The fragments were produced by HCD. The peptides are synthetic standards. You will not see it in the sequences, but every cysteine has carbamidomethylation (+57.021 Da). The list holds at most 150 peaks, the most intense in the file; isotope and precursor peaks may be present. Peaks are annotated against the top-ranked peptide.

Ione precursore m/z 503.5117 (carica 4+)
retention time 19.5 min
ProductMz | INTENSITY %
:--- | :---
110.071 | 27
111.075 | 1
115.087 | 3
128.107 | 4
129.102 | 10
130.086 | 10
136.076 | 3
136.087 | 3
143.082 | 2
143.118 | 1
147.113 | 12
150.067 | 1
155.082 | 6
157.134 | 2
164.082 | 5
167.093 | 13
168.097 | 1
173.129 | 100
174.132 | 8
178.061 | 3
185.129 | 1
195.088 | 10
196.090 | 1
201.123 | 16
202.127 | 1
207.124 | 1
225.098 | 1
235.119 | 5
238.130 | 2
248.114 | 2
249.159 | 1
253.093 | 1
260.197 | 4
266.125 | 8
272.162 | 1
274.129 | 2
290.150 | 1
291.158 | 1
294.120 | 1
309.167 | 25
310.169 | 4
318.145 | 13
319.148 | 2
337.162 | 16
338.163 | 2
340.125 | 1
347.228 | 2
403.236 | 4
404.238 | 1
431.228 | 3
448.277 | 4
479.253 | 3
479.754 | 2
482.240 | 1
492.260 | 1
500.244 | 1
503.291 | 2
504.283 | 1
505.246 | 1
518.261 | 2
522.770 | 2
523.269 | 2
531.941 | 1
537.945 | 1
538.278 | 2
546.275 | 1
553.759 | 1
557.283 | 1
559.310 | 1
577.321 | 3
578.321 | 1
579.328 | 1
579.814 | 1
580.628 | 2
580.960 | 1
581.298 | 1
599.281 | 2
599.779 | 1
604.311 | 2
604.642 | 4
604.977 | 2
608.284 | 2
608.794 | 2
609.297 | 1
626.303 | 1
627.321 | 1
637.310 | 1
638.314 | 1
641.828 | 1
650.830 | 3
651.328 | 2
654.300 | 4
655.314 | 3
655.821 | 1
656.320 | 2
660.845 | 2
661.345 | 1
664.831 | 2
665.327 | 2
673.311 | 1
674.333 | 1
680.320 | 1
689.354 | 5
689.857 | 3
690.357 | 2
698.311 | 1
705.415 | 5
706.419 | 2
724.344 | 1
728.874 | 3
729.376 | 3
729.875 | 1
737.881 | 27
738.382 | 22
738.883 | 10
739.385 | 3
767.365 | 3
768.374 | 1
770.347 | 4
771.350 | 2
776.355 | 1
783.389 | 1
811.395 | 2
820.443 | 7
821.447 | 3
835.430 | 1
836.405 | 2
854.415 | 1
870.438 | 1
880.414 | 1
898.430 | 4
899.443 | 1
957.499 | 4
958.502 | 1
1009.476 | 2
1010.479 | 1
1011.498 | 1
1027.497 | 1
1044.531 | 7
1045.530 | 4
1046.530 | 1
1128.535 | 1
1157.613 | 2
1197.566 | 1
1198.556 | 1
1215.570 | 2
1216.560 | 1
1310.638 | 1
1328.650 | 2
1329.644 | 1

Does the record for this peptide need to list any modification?
No.

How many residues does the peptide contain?
It contains 19 residues.

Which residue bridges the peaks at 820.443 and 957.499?
The observed gap, 137.056, agrees with the residue mass of histidine (H), 137.059.

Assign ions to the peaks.
ion	m/z
y1 +K	147.113
y2 +I	260.197
y3 +S	347.228
y4 +T	448.277
y5 +E	577.321
y6 +K	705.415
y7 +D	820.443
y8 +H	957.499
y8(2+)	479.253
y9 +S	1044.531
y9(2+)	522.770
y10 +I	1157.613
y11(2+) +Y	660.845
y12(2+) +G	689.354
y13(2+) +P	737.881
y13(3+)	492.260
y14(3+) +H	537.945
y16(2+) +AG	870.438
y16(3+)	580.628
y17(3+) +A	604.311
b2 +SL	201.123
b3 +A	272.162
b9	854.415
y1-H2O	129.102
y1-NH3	130.086
y5-H2O	559.310
y9-NH3	1027.497
y13-H2O(2+)	728.874
b9-H2O	836.405
a2	173.129
internal AA-CO	115.087
internal AA	143.082
internal PG	155.082
internal LA-CO	157.134
internal GH-CO	167.093
internal LA	185.129
internal GH	195.088
internal HP-CO	207.124
internal SH	225.098
internal HP	235.119
internal HD	253.093
internal AGH	266.125
internal PGY	318.145
internal AAGH	337.162
internal SHD	340.125
internal PGYI	431.228
internal PGYIS	518.261
imm H	110.071
imm Y	136.076
imm H iso1	111.075
internal GH-CO iso1	168.097
a2 iso1	174.132
internal GH iso1	196.090
b2 iso1	202.127
internal PGY iso1	319.148
internal AAGH iso1	338.163
y8(2+) iso1	479.754
y9(2+) iso1	523.269
y14(3+) iso1	538.278
y5 iso1	578.321
y16(3+) iso1	580.960
y16(3+) iso2	581.298
y17(3+) iso1	604.642
y17(3+) iso2	604.977
y11(2+) iso1	661.345
y12(2+) iso1	689.857
y12(2+) iso2	690.357
y6 iso1	706.419
y13-H2O(2+) iso1	729.376
y13-H2O(2+) iso2	729.875
y13(2+) iso1	738.382
y13(2+) iso2	738.883
y13(2+) iso3	739.385
y7 iso1	821.447
y8 iso1	958.502
y9 iso1	1045.530
y9 iso2	1046.530

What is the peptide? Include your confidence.
1. SLAAGHPGYISHDKETSIK (prob. 99%)

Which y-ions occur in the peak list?
y1, y2, y3, y4, y5, y6, y7, y8, y9, y10, y11, y12, y13, y14, y16 and y17.

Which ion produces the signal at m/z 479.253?
The peak at m/z 479.253 is the ion y8(2+), which here means the last 8 residues (HDKETSIK), charge 2+.

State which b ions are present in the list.
b2, b3 and b9.